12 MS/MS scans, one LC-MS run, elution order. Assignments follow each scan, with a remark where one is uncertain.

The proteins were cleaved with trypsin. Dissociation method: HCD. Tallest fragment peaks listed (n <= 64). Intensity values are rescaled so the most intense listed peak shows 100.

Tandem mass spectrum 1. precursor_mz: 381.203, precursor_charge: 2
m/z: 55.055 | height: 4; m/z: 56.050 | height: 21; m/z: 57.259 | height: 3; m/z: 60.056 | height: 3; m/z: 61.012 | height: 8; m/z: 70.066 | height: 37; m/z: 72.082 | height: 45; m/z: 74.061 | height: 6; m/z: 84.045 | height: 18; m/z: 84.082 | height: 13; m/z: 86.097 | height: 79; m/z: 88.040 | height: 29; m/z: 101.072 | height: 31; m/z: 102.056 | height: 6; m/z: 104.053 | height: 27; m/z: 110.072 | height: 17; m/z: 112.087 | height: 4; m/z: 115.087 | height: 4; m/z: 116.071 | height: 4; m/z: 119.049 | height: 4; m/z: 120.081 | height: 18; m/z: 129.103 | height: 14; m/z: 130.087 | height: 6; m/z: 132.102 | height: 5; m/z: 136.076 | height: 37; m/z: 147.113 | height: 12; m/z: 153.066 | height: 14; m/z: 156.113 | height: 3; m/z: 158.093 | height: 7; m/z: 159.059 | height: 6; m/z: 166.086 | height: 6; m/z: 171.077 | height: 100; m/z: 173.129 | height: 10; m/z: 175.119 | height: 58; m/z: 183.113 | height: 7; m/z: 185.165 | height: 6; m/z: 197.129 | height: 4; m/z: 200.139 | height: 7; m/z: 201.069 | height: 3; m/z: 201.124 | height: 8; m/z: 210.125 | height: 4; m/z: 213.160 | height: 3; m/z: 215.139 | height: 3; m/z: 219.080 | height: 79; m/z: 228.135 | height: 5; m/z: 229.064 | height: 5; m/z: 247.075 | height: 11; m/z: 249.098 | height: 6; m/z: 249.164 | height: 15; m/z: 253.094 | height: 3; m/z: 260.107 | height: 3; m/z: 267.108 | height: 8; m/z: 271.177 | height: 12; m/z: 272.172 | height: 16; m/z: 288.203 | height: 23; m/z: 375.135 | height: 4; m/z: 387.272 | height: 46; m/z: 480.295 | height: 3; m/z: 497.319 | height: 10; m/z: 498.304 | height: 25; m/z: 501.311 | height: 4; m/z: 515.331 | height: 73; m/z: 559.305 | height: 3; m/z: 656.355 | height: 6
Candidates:
  (+42.01)-M(+15.99)GGAVIR, probability 45%
  other, probability 55%
Ions assigned: [(175.119, "y(1)"), (288.203, "y(2)"), (387.272, "y(3)"), (515.331, "y(5)"), (247.075, "b(2)"), (375.135, "b(4)"), (158.093, "y(1)-NH3"), (271.177, "y(2)-NH3"), (498.304, "y(5)-NH3"), (229.064, "b(2)-H2O"), (219.080, "a(2)"), (185.165, "internal VI-CO"), (213.160, "internal VI"), (228.135, "internal GAV"), (72.082, "imm. V"), (86.097, "imm. L/I"), (104.053, "imm. M"), (112.087, "imm. R-NH3")]

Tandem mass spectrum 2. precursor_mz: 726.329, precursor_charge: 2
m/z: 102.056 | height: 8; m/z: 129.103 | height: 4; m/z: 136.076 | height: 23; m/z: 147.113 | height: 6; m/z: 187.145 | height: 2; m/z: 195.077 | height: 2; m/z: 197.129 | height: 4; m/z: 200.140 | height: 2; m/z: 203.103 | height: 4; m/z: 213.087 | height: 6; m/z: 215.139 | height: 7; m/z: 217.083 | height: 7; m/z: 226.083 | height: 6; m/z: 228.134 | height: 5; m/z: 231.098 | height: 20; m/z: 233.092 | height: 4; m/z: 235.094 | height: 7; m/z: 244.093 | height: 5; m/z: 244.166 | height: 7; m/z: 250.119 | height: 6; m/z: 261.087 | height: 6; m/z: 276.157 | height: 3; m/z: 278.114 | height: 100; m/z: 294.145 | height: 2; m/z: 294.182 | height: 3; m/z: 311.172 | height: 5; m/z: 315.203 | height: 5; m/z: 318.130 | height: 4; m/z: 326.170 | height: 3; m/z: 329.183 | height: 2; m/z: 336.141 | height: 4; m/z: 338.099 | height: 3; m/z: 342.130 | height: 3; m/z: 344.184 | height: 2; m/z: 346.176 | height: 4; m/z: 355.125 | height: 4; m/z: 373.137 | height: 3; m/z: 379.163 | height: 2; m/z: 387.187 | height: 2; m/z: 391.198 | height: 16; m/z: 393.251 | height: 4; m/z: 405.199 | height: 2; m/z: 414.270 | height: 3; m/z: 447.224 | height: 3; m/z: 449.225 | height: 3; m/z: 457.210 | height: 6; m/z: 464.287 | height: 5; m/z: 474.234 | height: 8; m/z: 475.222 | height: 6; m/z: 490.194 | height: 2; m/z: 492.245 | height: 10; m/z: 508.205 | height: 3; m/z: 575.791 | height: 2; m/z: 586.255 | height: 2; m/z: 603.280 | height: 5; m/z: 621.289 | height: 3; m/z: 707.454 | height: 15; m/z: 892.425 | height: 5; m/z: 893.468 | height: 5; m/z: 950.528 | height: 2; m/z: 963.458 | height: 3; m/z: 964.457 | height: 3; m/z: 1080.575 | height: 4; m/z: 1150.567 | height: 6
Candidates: not identified

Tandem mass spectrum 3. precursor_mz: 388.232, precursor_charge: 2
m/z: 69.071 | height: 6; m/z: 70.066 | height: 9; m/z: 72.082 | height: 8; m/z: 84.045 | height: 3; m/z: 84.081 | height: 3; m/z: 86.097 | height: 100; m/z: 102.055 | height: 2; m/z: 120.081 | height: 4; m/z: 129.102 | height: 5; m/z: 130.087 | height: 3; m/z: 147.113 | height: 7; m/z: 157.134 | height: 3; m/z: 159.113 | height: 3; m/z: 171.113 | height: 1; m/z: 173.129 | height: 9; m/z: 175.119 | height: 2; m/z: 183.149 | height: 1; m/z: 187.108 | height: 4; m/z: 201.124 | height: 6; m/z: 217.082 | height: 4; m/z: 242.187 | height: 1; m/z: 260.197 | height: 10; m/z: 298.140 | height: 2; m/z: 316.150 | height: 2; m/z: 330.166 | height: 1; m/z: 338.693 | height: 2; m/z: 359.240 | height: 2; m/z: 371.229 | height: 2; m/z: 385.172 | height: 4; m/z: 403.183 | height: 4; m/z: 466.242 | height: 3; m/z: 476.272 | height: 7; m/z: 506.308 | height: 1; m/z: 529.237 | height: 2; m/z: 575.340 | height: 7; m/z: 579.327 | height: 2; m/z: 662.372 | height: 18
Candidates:
  ISVSEIK, probability 85%
  other, probability 15%
Modifications: none | Formula: C34H62N8O12 | Calculated monoisotopic mass: 774.4487 Da | Share of listed intensity explained: 83% | Stretches of unproven order: S4-E5
Ions assigned: [(147.113, "y(1)"), (260.197, "y(2)"), (476.272, "y(4)"), (575.340, "y(5)"), (662.372, "y(6)"), (201.124, "b(2)"), (129.102, "y(1)-H2O"), (130.087, "y(1)-NH3"), (242.187, "y(2)-H2O"), (371.229, "y(3)-H2O"), (173.129, "a(2)"), (159.113, "internal SV-CO"), (187.108, "internal SV"), (217.082, "internal SE"), (298.140, "internal VSE-H2O"), (316.150, "internal VSE"), (330.166, "internal SEI"), (403.183, "internal SVSE"), (72.082, "imm. V"), (84.045, "imm. E-H2O"), (84.081, "imm. K-NH3"), (86.097, "imm. L/I"), (102.055, "imm. E")]

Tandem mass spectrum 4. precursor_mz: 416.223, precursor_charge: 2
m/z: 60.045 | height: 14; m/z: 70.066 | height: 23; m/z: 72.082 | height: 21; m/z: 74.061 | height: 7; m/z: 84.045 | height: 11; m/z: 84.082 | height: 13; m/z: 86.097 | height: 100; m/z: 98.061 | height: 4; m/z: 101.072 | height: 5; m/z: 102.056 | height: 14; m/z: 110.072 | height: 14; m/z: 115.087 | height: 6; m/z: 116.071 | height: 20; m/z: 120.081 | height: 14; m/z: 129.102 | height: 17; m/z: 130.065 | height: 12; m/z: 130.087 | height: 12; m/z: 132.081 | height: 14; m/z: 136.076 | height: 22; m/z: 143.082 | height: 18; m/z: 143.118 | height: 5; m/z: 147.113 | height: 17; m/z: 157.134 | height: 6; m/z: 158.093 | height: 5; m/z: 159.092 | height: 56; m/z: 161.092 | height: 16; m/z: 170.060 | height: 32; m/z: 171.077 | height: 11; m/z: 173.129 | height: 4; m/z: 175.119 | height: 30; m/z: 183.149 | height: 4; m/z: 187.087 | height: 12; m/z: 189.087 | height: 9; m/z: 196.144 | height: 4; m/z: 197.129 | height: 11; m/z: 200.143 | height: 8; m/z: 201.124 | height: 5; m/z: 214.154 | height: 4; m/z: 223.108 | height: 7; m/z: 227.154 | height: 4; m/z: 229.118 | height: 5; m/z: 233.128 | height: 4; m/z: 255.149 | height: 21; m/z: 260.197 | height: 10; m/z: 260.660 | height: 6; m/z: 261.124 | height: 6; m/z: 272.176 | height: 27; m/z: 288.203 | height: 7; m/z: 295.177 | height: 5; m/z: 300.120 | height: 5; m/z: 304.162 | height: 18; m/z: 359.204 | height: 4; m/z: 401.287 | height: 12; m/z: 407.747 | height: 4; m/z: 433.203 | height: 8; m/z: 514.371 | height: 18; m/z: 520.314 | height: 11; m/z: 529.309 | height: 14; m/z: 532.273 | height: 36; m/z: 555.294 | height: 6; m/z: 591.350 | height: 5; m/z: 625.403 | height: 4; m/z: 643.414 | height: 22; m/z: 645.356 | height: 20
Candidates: no reliable match

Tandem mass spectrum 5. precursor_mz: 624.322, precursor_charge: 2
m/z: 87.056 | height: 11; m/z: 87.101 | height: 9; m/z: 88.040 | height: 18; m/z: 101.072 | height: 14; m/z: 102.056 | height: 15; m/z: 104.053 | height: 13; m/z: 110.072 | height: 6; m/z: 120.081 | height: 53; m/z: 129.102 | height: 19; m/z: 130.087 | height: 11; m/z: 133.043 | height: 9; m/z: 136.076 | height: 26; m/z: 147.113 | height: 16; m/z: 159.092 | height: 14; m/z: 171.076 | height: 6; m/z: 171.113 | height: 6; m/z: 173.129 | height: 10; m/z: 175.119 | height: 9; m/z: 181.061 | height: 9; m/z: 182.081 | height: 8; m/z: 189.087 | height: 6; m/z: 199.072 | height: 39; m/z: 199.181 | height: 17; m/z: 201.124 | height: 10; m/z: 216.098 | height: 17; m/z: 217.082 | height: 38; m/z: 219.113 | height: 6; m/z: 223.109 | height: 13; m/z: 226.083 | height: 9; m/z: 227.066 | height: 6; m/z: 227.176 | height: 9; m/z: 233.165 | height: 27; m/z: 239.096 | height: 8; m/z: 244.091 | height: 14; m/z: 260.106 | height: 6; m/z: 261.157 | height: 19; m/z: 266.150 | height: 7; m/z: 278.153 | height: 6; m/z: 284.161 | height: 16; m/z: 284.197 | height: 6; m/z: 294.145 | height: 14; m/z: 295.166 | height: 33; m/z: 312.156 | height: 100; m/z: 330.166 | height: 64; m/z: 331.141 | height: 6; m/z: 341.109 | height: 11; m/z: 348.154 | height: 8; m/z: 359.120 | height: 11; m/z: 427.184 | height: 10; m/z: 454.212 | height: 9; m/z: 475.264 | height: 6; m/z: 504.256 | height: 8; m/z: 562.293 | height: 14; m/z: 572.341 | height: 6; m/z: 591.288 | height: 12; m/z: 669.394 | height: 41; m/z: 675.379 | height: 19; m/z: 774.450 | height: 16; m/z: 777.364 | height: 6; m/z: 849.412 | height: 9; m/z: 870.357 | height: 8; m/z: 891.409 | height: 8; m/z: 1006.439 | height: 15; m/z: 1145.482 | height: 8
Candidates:
  TSIPTINMENK, probability 75%
  FLDSDPPINTK selected as M+1, probability 10%
  other, probability 15%
Another sequence also explains some of the peaks.
Ions assigned (first sequence): [(147.113, "y(1)"), (261.157, "y(2)"), (849.412, "y(7)"), (189.087, "b(2)"), (129.102, "y(1)-H2O"), (130.087, "y(1)-NH3"), (171.076, "b(2)-H2O"), (284.161, "b(3)-H2O"), (87.056, "imm. N"), (102.056, "imm. E"), (104.053, "imm. M")]

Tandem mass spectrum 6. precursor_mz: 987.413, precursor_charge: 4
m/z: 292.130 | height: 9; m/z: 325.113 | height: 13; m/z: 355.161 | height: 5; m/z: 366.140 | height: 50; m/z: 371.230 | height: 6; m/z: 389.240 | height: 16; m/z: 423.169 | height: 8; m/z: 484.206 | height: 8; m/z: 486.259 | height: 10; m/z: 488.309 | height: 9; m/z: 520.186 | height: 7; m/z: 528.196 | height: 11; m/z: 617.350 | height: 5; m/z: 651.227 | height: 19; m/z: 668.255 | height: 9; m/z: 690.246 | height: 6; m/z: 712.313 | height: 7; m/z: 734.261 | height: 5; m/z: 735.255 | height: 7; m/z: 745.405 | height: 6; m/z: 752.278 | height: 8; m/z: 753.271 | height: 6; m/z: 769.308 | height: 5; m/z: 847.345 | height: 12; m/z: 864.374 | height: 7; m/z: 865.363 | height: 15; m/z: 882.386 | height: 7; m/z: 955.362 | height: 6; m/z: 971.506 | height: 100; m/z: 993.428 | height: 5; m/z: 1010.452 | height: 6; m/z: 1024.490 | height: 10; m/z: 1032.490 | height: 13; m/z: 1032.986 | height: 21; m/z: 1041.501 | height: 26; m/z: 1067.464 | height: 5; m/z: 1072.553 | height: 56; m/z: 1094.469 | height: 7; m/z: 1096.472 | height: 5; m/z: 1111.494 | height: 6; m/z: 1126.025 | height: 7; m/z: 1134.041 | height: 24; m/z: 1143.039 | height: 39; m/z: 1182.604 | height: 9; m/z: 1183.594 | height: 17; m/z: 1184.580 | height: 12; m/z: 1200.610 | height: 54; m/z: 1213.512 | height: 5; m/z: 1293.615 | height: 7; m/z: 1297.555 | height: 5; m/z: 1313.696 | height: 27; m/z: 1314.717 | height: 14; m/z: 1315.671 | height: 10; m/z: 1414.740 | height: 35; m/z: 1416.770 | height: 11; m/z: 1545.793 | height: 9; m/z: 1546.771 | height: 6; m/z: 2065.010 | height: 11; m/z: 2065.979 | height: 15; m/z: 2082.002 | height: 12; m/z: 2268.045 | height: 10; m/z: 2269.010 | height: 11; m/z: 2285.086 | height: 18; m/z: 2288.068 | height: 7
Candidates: unassigned

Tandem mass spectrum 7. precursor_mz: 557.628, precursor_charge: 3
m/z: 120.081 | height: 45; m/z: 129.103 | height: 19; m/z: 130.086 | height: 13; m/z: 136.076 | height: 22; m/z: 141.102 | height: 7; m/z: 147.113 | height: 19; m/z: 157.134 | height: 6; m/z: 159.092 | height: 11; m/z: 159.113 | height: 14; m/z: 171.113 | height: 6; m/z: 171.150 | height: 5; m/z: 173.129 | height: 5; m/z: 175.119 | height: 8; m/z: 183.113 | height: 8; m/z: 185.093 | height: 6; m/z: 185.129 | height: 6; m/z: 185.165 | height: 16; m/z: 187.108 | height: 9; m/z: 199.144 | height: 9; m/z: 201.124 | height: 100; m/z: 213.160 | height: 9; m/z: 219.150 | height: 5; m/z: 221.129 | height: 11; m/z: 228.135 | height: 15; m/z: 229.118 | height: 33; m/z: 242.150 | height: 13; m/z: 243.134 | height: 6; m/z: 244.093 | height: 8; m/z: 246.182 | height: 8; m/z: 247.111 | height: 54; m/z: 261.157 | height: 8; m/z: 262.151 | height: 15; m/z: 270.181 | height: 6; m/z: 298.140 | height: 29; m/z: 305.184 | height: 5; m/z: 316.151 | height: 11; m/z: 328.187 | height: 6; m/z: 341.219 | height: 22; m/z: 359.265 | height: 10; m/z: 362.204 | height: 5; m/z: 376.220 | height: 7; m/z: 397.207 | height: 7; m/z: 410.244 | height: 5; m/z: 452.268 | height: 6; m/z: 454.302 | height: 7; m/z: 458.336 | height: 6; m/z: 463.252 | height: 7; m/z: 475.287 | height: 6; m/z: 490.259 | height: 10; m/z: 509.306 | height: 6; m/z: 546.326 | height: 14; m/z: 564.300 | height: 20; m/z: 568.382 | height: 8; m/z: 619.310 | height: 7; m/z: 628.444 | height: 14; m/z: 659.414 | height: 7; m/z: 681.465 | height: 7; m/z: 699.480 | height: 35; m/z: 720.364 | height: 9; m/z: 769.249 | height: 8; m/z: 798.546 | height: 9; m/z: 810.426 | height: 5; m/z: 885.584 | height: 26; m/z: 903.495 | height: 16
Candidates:
  LYDQVLEFVTTTNK, probability 98%
Modifications: none | Formula: C76H119N17O25 | Calculated monoisotopic mass: 1669.8563 Da | Share of listed intensity explained: 20% | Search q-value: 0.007 | Stretches of unproven order: L1-V5, L6-V9
Ions assigned: [(147.113, "y(1)"), (261.157, "y(2)"), (362.204, "y(3)"), (463.252, "y(4)"), (564.300, "y(5)"), (619.310, "b(5)"), (129.103, "y(1)-H2O"), (130.086, "y(1)-NH3"), (397.207, "y(7)-NH3++"), (120.081, "imm. F"), (136.076, "imm. Y")]
Likely interfering peptide: DLSVAGLVIVK (2+, m/z 557.35): b(2) 229.118, y(2) 246.182, b(3) 316.151, y(3) 359.265, y(4) 458.336, y(6) 628.444, y(7) 699.480, y(8) 798.546, y(9) 885.584

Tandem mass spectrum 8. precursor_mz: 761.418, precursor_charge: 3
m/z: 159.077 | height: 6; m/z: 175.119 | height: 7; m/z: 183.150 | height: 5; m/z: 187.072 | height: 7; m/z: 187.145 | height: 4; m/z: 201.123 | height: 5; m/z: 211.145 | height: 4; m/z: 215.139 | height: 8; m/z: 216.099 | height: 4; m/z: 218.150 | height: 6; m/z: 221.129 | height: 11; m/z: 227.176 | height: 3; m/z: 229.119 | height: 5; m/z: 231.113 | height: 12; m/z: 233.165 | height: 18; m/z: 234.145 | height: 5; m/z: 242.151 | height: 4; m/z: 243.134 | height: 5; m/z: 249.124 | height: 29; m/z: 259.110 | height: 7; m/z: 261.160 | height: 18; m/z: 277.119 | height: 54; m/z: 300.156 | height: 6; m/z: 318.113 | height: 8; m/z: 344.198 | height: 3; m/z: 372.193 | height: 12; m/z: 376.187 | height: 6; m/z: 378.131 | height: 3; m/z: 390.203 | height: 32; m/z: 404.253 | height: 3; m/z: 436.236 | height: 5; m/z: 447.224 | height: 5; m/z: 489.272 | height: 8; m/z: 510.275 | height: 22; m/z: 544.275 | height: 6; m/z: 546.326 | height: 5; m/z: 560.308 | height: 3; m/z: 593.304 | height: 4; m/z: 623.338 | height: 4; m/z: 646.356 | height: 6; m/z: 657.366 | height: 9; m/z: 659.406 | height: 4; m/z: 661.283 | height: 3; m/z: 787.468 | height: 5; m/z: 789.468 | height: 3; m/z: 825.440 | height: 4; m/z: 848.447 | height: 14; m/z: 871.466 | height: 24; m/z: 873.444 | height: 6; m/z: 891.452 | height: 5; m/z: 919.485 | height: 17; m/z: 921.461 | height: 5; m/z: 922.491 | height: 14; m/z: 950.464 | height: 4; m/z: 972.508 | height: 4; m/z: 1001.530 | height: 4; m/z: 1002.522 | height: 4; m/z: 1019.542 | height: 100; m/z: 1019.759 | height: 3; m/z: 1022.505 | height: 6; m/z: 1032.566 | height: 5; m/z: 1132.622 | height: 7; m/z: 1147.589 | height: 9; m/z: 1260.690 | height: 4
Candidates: not identified
Seems to contain ions of: EFLLPPTTFISEK (2+, m/z 761.42): b(2) 277.119, b(3) 390.203, y(5) 623.338, y(7) 825.440, y(8) 922.491, y(9) 1019.542, y(10) 1132.622

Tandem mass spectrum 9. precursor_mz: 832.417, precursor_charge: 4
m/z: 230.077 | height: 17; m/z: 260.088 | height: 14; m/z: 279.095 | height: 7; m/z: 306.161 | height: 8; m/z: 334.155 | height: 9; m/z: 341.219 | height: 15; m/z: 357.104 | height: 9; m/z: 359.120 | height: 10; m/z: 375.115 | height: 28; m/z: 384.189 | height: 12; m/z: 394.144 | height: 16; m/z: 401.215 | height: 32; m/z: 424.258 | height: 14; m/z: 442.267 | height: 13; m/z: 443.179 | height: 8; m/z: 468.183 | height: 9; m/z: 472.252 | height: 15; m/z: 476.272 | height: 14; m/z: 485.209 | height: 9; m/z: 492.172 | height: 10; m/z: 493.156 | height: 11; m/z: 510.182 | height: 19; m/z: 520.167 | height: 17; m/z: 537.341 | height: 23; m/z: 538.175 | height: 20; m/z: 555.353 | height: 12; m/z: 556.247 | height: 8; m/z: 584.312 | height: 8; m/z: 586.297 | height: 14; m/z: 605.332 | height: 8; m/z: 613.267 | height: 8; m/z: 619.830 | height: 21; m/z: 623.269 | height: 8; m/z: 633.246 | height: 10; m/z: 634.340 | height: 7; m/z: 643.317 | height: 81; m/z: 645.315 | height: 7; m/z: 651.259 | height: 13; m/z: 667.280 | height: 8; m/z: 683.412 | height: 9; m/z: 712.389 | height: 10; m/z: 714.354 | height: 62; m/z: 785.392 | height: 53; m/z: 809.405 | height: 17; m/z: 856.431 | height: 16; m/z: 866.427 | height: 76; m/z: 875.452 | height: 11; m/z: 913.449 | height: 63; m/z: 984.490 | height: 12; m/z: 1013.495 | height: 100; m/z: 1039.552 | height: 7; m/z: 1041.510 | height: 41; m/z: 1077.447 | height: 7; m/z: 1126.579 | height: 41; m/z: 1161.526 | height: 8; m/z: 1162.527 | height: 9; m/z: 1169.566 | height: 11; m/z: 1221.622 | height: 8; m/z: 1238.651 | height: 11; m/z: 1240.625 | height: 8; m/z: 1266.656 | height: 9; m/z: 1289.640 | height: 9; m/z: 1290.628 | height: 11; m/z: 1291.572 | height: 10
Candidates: no reliable match
Seems to contain ions of: SGDDYLFGGFESLEK (2+, m/z 832.38): b(3) 260.088, b(4) 375.115, y(4) 476.272, b(5) 538.175, b(6) 651.259, y(7) 809.405, y(8) 866.427, y(9) 1013.495, y(10) 1126.579, y(11) 1289.640

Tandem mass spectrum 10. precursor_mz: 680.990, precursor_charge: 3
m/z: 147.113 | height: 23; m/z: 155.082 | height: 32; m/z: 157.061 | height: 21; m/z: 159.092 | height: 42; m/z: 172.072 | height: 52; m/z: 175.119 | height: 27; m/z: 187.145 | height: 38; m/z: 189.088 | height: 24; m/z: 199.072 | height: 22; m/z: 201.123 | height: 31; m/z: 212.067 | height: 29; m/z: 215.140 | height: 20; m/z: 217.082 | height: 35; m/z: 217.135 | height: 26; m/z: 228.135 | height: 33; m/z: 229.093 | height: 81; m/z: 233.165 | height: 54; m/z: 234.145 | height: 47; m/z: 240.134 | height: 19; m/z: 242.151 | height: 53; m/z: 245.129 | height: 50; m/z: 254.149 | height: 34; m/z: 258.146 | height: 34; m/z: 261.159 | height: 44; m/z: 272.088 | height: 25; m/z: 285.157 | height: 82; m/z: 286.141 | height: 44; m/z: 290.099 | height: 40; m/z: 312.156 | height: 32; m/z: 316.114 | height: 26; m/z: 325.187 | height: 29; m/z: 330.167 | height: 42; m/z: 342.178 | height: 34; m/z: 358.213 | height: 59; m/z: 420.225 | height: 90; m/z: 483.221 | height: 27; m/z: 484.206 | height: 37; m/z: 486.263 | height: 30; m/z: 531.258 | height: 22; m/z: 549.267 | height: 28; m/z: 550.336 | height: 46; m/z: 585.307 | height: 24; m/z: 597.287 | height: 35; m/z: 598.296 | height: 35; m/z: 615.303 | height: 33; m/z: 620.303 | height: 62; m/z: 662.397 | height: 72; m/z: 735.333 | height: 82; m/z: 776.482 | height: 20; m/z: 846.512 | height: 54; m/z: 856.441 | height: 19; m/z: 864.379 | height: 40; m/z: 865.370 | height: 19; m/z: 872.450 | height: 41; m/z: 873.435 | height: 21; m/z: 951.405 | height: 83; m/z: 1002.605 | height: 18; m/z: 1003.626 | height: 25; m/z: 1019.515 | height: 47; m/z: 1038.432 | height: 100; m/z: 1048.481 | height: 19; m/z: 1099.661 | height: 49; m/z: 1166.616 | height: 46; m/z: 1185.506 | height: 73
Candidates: none found

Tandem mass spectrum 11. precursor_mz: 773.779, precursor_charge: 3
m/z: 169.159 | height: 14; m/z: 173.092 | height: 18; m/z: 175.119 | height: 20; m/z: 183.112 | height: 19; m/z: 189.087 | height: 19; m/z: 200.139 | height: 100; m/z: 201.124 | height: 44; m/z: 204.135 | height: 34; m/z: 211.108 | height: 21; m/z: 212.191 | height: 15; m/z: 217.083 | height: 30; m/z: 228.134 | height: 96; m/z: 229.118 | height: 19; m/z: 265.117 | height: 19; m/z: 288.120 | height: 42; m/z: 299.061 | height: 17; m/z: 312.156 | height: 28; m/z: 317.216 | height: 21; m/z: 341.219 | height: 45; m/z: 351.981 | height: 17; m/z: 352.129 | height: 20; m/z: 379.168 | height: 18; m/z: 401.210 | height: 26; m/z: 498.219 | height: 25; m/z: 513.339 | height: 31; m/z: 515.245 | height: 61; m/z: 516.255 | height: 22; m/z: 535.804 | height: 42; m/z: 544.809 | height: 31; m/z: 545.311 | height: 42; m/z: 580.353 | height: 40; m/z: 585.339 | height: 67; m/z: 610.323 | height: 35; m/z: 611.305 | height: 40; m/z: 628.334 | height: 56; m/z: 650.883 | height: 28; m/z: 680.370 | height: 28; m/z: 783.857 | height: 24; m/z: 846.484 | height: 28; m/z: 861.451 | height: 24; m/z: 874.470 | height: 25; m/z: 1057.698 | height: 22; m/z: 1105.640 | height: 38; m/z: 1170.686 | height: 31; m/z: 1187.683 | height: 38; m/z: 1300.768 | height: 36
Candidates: unknown

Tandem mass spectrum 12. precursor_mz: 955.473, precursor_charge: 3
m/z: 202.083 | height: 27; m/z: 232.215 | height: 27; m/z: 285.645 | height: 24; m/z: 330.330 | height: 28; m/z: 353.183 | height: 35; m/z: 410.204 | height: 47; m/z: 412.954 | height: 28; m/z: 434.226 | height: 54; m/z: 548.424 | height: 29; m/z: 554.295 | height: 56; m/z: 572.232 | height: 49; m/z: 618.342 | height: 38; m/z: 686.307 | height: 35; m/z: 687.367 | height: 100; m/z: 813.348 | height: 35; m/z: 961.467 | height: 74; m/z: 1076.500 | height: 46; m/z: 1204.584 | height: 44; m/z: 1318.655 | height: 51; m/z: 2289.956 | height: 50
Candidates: unidentified